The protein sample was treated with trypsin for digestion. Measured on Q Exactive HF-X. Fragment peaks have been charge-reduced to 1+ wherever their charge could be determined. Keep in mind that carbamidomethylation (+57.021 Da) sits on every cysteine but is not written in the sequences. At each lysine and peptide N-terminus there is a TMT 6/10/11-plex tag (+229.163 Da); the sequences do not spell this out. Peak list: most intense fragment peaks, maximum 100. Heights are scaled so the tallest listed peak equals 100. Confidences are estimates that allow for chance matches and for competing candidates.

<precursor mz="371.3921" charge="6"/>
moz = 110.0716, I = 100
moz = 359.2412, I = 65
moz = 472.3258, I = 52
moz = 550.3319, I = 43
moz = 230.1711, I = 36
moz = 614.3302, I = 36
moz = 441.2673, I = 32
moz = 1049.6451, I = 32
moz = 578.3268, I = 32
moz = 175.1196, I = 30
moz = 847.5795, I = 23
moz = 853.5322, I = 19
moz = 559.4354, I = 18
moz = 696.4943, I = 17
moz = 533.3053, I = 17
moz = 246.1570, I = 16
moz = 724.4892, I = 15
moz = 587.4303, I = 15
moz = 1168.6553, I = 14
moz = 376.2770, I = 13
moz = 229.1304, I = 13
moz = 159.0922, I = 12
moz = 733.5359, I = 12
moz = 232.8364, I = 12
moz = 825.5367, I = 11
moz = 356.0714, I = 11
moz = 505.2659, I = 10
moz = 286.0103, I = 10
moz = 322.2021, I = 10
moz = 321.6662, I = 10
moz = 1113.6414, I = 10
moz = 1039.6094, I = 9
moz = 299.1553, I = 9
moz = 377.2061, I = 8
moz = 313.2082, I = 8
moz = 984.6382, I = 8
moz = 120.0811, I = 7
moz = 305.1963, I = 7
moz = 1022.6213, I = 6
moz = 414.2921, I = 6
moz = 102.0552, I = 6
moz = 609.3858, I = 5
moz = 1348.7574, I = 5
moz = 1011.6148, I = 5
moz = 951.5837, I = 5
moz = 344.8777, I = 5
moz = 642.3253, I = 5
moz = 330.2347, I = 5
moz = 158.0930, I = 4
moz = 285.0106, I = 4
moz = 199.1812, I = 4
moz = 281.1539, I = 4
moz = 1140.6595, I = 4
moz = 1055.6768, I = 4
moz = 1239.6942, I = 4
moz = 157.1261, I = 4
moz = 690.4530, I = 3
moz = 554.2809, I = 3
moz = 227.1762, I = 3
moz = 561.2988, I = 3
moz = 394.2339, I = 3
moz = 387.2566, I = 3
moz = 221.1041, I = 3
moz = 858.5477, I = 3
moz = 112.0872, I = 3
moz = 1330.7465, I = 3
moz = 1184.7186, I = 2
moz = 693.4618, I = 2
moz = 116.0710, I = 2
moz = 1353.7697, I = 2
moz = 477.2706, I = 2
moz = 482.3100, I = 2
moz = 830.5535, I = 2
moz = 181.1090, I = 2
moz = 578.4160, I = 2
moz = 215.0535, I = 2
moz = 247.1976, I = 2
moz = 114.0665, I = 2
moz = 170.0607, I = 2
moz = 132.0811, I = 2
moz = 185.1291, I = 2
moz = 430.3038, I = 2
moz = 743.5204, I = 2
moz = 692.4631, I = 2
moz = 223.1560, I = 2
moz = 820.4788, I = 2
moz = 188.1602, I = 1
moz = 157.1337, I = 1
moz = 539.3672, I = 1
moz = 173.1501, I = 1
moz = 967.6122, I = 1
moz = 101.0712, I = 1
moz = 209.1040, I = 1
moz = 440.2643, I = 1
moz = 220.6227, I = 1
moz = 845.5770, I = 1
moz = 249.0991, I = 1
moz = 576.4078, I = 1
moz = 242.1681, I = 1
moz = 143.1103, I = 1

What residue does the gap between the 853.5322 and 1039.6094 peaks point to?
With a residue mass of 186.0793, tryptophan (W) matches the gap of 186.0772.

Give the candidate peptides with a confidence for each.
{"KHEWEAHNKK": 0.99}

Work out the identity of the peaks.
102.0552 = Imm-E | 110.0716 = Imm-H | 159.0922 = Imm-W | 230.1711 = cleaved tag | 242.1681 = b2(3+) | 376.2770 = y1 | 559.4354 = a1 | 587.4303 = b1 | 696.4943 = a2 | 724.4892 = b2 | 733.5359 = y2 | 825.5367 = a3 | 830.5535 = y3-NH3 | 847.5795 = y3 | 853.5322 = b3 | 967.6122 = y4-NH3 | 984.6382 = y4 | 1011.6148 = a4 | 1039.6094 = b4 | 1055.6768 = y5 | 1140.6595 = a5 | 1168.6553 = b5 | 1184.7186 = y6 | 1239.6942 = b6 | 1353.7697 = y7-NH3

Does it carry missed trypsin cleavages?
The missed-cleavage count is 2, with no cut after K1 and K9.

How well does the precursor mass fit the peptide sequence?
From the calculated m/z, 371.3922, an error of -0.3 ppm follows.